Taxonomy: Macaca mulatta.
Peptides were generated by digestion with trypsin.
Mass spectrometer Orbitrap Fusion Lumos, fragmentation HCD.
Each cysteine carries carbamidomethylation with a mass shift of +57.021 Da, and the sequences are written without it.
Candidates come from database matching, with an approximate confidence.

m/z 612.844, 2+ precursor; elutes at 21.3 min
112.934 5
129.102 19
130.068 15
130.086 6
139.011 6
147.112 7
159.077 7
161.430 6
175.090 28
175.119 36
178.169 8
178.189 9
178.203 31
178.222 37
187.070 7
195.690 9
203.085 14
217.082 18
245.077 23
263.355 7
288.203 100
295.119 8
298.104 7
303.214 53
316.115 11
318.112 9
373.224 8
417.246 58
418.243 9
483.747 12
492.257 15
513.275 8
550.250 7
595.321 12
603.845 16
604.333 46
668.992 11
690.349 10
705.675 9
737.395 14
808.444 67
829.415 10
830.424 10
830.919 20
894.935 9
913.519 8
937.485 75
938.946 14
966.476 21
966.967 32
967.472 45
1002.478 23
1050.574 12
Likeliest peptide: IKHRTGDEIR
Posterior probability: 0.95
Modifications: none | Formula: C51H89N19O16 | Share of listed intensity explained: 50% | Cleavages seen: 5 of 9
Peaks accounted for:
159.077: int(TG)
175.119: y1
217.082: int(DE-CO)
245.077: int(DE)
288.203: y2
417.246: y3
483.747: y8-NH3++
492.257: y8++
603.845: p-H2O++
604.333: p-NH3++
690.349: y6
808.444: b7
829.415: y7-NH3
830.424: y7-NH3 13C
937.485: b8
966.476: y8-NH3
1050.574: b9